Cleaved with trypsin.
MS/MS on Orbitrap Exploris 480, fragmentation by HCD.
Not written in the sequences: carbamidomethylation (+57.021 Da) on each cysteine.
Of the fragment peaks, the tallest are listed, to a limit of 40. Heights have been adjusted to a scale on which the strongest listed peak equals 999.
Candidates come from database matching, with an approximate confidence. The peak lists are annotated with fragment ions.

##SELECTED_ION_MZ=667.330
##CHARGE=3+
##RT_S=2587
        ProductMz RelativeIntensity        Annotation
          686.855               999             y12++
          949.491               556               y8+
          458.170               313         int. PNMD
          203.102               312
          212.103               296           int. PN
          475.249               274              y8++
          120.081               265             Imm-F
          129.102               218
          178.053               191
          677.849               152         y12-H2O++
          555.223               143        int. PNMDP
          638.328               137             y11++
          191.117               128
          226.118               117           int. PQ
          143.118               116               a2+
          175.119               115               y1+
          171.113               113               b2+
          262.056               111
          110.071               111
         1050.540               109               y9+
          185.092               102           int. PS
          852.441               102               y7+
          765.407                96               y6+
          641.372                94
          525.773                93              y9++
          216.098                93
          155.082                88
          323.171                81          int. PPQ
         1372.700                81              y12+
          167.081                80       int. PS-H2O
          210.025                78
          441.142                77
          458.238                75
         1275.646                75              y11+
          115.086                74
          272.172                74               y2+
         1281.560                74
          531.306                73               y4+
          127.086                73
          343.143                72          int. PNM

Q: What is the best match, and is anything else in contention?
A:
- VAPNMDPPQTPSSFMKPR, probability 99%

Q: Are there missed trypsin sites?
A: None were missed.

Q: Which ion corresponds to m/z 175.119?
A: m/z 175.119 is assigned as y1+, that is, the last residue (R), charge 1+.